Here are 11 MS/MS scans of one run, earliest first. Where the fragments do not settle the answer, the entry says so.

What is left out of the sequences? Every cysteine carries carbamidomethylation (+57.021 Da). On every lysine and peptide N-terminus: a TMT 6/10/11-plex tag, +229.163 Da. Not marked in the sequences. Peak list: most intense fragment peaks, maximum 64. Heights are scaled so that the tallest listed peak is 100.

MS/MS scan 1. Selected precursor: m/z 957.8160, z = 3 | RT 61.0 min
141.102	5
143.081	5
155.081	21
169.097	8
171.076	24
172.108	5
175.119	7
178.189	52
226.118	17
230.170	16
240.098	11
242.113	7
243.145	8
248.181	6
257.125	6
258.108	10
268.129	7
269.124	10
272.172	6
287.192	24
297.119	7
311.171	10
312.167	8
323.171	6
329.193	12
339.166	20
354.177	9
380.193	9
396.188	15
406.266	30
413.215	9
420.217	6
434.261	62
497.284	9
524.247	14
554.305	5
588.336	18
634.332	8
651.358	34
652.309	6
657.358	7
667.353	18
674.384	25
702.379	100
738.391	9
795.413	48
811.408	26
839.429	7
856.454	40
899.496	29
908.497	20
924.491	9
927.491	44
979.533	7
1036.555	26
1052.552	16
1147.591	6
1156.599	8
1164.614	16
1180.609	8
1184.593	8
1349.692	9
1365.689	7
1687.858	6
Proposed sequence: GFPGNPGAP[+15.9949]GSP[+15.9949]GPAGQQGAIGSPGPAGPR
Chance of being right: 0.70
Competing matches: none
Observed mass: 2870.426 Da
Assignments: 141.10 = int(PA-CO), 143.08 = int(P[+15.9949]G-CO), 155.08 = int(PG), 169.10 = int(PA), 171.08 = int(P[+15.9949]G), 175.12 = y1, 226.12 = int(PGA), 230.17 = tag ion, 240.10 = int(P[+15.9949]GS-H2O), 242.11 = int(GAP[+15.9949]), 257.13 = int(QQ), 258.11 = int(P[+15.9949]GS), 268.13 = int(P[+15.9949]GP), 269.12 = int(PGN), 272.17 = y2, 287.19 = b1, 312.17 = y3-NH3, 323.17 = int(PGPA), 329.19 = y3, 339.17 = int(PGAP[+15.9949]), 354.18 = int(PAGQ), 380.19 = int(PGPAG), 396.19 = int(PGAP[+15.9949]G), 406.27 = a2, 434.26 = b2, 497.28 = y5, 524.25 = int(P[+15.9949]GPAGQ), 554.31 = y6, 588.34 = b4, 634.33 = y7-NH3, 651.36 = y7, 674.38 = a5, 702.38 = b5, 738.39 = y8, 795.41 = y9, 839.43 = b7-NH3, 856.45 = b7, 899.50 = a8, 908.50 = y10, 927.49 = b8, 979.53 = y11, 1036.56 = y12, 1147.59 = y13-NH3, 1156.60 = a11, 1164.61 = y13, 1184.59 = b11, 1349.69 = y15, 1687.86 = y19

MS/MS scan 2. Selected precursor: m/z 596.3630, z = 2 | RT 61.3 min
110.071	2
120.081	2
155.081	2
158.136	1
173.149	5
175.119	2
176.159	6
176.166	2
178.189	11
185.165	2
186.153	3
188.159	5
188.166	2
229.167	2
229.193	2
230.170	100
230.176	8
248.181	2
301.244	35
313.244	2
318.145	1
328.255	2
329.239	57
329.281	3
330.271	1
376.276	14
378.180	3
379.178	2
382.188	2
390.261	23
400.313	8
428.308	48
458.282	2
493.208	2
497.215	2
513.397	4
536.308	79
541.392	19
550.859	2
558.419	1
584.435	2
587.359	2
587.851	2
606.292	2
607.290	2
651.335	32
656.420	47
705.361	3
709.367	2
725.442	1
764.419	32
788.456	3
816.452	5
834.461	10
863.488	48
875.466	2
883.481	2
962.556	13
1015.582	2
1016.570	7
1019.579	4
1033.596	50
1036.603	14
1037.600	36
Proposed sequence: not identified
Observed mass: 1190.711 Da

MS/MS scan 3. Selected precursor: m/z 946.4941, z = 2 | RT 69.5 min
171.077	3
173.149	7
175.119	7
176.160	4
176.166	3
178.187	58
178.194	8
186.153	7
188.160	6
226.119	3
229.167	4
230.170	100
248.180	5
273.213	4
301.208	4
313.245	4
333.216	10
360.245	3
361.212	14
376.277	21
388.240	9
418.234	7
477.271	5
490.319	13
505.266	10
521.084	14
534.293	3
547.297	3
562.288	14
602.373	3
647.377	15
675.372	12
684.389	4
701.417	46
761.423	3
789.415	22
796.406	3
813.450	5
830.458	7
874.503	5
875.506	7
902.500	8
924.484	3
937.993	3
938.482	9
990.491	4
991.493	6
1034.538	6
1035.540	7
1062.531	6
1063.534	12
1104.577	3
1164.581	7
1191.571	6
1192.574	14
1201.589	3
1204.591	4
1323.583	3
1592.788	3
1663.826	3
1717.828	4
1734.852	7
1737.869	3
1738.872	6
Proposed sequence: MGSGLNLCEPNNK
Chance of being right: 0.99
Competing matches: none
Monoisotopic mass: 1890.9697 Da | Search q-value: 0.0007 | Source protein: Serotransferrin (TF, P02787) | Location: 518-530 | Observed mass: 1890.974 Da
Assignments: 230.17 = tag ion, 333.22 = a1, 361.21 = b1, 376.28 = y1, 418.23 = b2, 477.27 = a3, 490.32 = y2, 505.27 = b3, 534.29 = a4, 562.29 = b4, 647.38 = a5, 675.37 = b5, 684.39 = y4-NH3, 701.42 = y4, 761.42 = a6, 789.42 = b6, 830.46 = y5, 874.50 = a7, 902.50 = b7, 990.49 = y6, 1034.54 = a8, 1035.54 = a8 iso1, 1062.53 = b8, 1191.57 = b9

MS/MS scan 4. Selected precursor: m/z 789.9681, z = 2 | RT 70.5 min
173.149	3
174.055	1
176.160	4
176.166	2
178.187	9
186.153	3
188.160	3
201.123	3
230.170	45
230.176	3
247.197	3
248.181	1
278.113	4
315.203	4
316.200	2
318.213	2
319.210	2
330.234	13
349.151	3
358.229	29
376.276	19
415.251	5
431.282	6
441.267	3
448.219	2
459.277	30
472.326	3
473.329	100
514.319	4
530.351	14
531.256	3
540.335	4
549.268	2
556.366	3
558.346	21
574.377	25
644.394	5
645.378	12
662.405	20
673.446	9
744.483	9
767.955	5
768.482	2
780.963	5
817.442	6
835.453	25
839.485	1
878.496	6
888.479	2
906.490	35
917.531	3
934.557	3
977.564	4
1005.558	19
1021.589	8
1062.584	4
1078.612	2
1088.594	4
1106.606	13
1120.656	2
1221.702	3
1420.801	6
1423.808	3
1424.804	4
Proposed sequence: QTVSW[+3.9949]AVTPK
Chance of being right: 0.90
Competing matches: none
Monoisotopic mass: 1577.9183 Da | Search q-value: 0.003 | Observed mass: 1577.922 Da
Assignments: 201.12 = int(TV), 230.17 = tag ion, 278.11 = int(SW[+3.9949]), 330.23 = a1, 349.15 = int(SW[+3.9949]A), 358.23 = b1, 376.28 = y1, 431.28 = a2, 441.27 = b2-H2O, 448.22 = int(VSW[+3.9949]A), 459.28 = b2, 473.33 = y2, 530.35 = a3, 540.34 = b3-H2O, 556.37 = y3-H2O, 558.35 = b3, 574.38 = y3, 645.38 = b4, 673.45 = y4, 744.48 = y5, 780.96 = p-H2O 2+, 817.44 = b5-H2O, 835.45 = b5, 878.50 = a6, 888.48 = b6-H2O, 906.49 = b6, 917.53 = y6-NH3, 934.56 = y6, 977.56 = a7, 1005.56 = b7, 1021.59 = y7, 1078.61 = a8, 1088.59 = b8-H2O, 1106.61 = b8, 1120.66 = y8, 1221.70 = y9

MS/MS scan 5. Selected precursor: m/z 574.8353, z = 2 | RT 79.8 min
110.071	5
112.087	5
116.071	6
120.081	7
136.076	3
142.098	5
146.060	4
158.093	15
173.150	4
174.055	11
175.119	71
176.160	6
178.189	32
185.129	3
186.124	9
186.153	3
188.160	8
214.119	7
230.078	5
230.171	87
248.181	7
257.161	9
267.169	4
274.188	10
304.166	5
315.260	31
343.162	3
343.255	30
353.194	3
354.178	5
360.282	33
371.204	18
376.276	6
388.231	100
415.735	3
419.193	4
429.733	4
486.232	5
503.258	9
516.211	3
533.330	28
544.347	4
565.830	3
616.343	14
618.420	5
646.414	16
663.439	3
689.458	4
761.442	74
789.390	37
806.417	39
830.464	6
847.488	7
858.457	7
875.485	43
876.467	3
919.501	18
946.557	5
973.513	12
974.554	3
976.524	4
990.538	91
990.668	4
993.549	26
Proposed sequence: IW[+3.9949]LDNVR
Chance of being right: 0.90
Competing matches: none
Monoisotopic mass: 1147.6552 Da | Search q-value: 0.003 | Observed mass: 1147.656 Da
Assignments: 112.09 = immonium R-NH3, 158.09 = y1-NH3, 175.12 = y1, 186.12 = int(NV-CO), 214.12 = int(NV), 230.08 = int(DN), 230.17 = tag ion, 257.16 = y2-NH3, 274.19 = y2, 304.17 = int(W[+3.9949]L), 315.26 = a1, 343.16 = int(LDN), 343.26 = b1, 371.20 = y3-NH3, 388.23 = y3, 419.19 = int(W[+3.9949]LD), 486.23 = y4-NH3, 503.26 = y4, 533.33 = b2, 565.83 = p-H2O 2+, 616.34 = y5, 618.42 = a3, 646.41 = b3, 761.44 = b4, 789.39 = y6-NH3, 806.42 = y6, 847.49 = a5, 858.46 = b5-NH3, 875.49 = b5, 946.56 = a6, 974.55 = b6

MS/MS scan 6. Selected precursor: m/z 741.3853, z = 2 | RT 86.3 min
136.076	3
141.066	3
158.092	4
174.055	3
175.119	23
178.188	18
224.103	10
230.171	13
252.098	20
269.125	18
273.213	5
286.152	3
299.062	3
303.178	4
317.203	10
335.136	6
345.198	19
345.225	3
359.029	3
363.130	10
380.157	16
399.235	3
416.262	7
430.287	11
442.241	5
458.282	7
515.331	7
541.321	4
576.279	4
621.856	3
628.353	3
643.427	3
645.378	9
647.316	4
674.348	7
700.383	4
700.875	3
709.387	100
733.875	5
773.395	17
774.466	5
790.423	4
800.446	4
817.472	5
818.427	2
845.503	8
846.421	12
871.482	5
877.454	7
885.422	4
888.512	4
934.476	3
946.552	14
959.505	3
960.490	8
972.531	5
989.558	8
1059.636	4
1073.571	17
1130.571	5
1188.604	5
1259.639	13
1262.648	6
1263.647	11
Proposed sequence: DLM[+15.9949]SW[+31.9898]INGIR
Chance of being right: 0.90
Competing matches: none
Monoisotopic mass: 1480.7547 Da | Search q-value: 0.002 | Source protein: Spectrin alpha chain, non-erythrocytic 1 (SPTAN1, Q13813) | Location: 1350-1359 | Observed mass: 1480.756 Da
Assignments: 158.09 = y1-NH3, 175.12 = y1, 230.17 = tag ion, 317.20 = a1, 345.20 = b1, 345.23 = y3, 430.29 = a2, 442.24 = y4-NH3, 458.28 = b2, 541.32 = b3-CH4SO, 628.35 = b4-CH4SO, 709.39 = p-CH4SO 2+, 773.40 = y6-NH3, 790.42 = y6, 846.42 = b5-CH4SO, 877.45 = y7, 959.51 = b6-CH4SO, 960.49 = y8-CH4SO, 1073.57 = y9-CH4SO, 1130.57 = b8-CH4SO

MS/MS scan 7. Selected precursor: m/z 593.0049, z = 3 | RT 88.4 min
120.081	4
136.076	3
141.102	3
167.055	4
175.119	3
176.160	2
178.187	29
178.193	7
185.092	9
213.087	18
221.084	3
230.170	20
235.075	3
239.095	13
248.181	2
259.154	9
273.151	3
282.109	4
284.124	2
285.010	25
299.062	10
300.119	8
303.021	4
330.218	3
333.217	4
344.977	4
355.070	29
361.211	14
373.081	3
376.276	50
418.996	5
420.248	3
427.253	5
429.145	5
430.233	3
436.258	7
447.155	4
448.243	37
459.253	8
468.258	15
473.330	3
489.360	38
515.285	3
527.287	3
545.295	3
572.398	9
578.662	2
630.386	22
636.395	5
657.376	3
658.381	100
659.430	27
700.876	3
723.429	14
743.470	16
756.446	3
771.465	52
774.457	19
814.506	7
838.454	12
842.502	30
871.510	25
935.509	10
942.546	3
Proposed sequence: MSPLLAPDSM[+15.9949]LK
Chance of being right: 0.99
Competing matches: none
Monoisotopic mass: 1775.9931 Da | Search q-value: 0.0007 | Source protein: Hormone-sensitive lipase (LIPE, Q05469) | Location: 970-981 | Observed mass: 1775.993 Da
Assignments: 185.09 = int(SP), 213.09 = int(PD), 230.17 = tag ion, 235.08 = int(SM[+15.9949]), 282.11 = int(PDS-H2O), 284.12 = int(APD), 300.12 = int(PDS), 333.22 = a1, 361.21 = b1, 376.28 = y1, 420.25 = a2, 430.23 = b2-H2O, 436.26 = y6-CH4SO 2+, 447.16 = int(PDSM[+15.9949]), 448.24 = b2, 459.25 = y6-H2O 2+, 468.26 = y6 2+, 489.36 = y2, 527.29 = b3-H2O, 545.30 = b3, 572.40 = y3-CH4SO, 630.39 = a4, 636.40 = y3, 658.38 = b4, 659.43 = y4-CH4SO, 723.43 = y4, 743.47 = a5, 771.47 = b5, 774.46 = y5-CH4SO, 814.51 = a6, 838.45 = y5, 842.50 = b6, 871.51 = y6-CH4SO, 935.51 = y6, 942.55 = y7-CH4SO

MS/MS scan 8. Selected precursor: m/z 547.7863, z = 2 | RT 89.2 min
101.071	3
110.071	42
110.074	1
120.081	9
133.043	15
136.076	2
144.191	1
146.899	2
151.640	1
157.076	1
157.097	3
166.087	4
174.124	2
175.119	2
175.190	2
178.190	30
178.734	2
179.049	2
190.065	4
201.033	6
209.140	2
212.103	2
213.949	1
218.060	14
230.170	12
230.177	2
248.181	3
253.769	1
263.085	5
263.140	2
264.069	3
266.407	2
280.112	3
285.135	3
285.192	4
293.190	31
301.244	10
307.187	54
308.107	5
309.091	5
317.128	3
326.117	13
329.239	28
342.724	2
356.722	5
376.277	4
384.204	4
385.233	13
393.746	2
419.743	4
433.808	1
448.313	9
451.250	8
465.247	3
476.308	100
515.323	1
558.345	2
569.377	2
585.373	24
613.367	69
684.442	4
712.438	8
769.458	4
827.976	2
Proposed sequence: VFHVGCF
Chance of being right: 0.98
Competing matches: none
Monoisotopic mass: 1093.5582 Da | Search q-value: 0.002 | Source protein: Thyroid receptor-interacting protein 6 (TRIP6, Q15654) | Location: 299-305 | Observed mass: 1093.558 Da
Assignments: 110.07 = immonium H, 120.08 = immonium F, 133.04 = immonium C(cam), 157.10 = int(VG), 166.09 = y1, 190.07 = int(GC-CO), 218.06 = int(GC), 230.17 = tag ion, 285.14 = int(FH), 301.24 = a1, 308.11 = y2-H2O, 317.13 = int(VGC), 326.12 = y2, 329.24 = b1, 356.72 = b4 2+, 384.20 = int(FHV), 385.23 = b5 2+, 448.31 = a2, 465.25 = b6 2+, 476.31 = b2, 585.37 = a3, 613.37 = b3, 684.44 = a4, 712.44 = b4, 769.46 = b5

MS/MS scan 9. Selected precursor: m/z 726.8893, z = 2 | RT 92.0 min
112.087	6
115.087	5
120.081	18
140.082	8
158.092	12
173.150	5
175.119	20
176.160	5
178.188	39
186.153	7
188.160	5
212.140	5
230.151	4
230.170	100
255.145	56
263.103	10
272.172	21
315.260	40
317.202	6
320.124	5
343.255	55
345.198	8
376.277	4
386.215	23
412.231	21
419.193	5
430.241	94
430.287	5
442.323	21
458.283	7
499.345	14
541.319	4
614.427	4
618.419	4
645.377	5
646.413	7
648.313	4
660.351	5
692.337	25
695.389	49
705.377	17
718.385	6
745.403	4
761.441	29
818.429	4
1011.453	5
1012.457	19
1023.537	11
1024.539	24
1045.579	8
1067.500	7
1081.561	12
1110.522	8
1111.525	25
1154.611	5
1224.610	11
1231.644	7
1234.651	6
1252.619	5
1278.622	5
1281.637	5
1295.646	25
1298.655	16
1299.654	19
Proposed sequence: IVGFDFDGTPR
Chance of being right: 0.99
Competing matches: none
Monoisotopic mass: 1451.7612 Da | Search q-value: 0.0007 | Source protein: Proteasome subunit alpha type-7 (PSMA7, O14818) | Location: 133-143 | Observed mass: 1451.764 Da
Assignments: 112.09 = immonium R-NH3, 120.08 = immonium F, 158.09 = y1-NH3, 175.12 = y1, 230.17 = tag ion, 255.15 = y2-NH3, 263.10 = int(FD), 272.17 = y2, 315.26 = a1, 320.12 = int(GFD), 343.26 = b1, 412.23 = y4-H2O, 419.19 = int(VGFD), 430.24 = y4, 442.32 = b2, 499.35 = b3, 618.42 = a4, 646.41 = b4, 692.34 = y6, 761.44 = b5, 1011.45 = y9, 1023.54 = b7, 1110.52 = y10

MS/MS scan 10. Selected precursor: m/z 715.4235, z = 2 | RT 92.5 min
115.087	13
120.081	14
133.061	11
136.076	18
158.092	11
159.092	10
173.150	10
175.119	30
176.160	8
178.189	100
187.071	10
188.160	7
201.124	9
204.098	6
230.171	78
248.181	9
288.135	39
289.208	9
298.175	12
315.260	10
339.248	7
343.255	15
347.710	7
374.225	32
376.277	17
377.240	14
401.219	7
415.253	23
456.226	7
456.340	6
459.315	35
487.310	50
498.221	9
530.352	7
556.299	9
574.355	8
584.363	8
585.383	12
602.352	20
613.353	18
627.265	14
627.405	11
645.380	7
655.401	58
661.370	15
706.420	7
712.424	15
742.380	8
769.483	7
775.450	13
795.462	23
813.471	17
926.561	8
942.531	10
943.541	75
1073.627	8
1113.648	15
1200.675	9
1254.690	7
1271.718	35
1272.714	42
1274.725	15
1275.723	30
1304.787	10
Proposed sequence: SGLPAPW[+3.9949]ISLR
Chance of being right: 0.90
Competing matches: none
Monoisotopic mass: 1428.8292 Da | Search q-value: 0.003 | Source protein: IgG receptor FcRn large subunit p51 (FCGRT, P55899) | Location: 326-336 | Observed mass: 1428.832 Da
Assignments: 158.09 = y1-NH3, 159.09 = immonium W, 175.12 = y1, 230.17 = tag ion, 289.21 = a1, 374.23 = b2, 401.22 = int(PW[+3.9949]I), 456.23 = int(PAPW[+3.9949]), 459.32 = a3, 487.31 = b3, 584.36 = b4, 627.41 = a5, 655.40 = b5, 661.37 = y5-NH3, 706.42 = p-H2O 2+, 775.45 = y6, 942.53 = b7, 943.54 = y8, 1113.65 = y10

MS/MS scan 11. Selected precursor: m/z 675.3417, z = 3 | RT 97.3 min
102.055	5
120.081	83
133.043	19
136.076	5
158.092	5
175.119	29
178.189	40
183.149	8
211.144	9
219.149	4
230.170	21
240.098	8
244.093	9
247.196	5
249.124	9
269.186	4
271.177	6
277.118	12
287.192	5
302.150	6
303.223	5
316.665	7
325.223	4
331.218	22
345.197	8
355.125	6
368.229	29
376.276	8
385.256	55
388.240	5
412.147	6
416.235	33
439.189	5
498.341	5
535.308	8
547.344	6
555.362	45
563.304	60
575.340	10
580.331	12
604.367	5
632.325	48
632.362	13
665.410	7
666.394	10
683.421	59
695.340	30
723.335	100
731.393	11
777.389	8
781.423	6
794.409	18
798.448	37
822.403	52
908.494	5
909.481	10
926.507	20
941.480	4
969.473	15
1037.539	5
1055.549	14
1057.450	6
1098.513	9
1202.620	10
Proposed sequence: DAFCVFEQN[+0.9840]QGLPLR
Chance of being right: 0.99
Competing matches: none
Monoisotopic mass: 2023.0036 Da | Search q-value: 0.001 | Source protein: Amine oxidase [copper-containing] 3 (AOC3, Q16853) | Location: 427-441 | Observed mass: 2023.003 Da
Assignments: 102.06 = immonium E, 120.08 = immonium F, 133.04 = immonium C(cam), 158.09 = y1-NH3, 175.12 = y1, 183.15 = int(LP-CO), 211.14 = int(LP), 230.17 = tag ion, 244.09 = int(QN[+0.9840]), 249.12 = int(FE-CO), 271.18 = y2-NH3, 277.12 = int(FE), 345.20 = b1, 368.23 = y3-NH3, 385.26 = y3, 388.24 = a2, 416.24 = b2, 498.34 = y4, 535.31 = a3, 555.36 = y5, 563.30 = b3, 666.39 = y6-NH3, 683.42 = y6, 695.34 = a4, 723.34 = b4, 781.42 = y7-NH3, 794.41 = a5, 798.45 = y7, 822.40 = b5, 909.48 = y8-NH3, 926.51 = y8, 941.48 = a6, 969.47 = b6, 1037.54 = y9-H2O, 1055.55 = y9, 1098.51 = b7, 1202.62 = y10

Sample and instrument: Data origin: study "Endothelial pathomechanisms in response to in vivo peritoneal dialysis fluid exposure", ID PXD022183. The sample was taken from Homo sapiens. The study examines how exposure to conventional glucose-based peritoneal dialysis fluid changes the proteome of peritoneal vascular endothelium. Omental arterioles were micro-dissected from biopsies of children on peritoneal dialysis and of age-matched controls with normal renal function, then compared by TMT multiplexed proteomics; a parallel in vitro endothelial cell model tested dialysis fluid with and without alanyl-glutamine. Digestion was done with trypsin. The peptide ions were fragmented by HCD; the mass spectrometer was Q Exactive.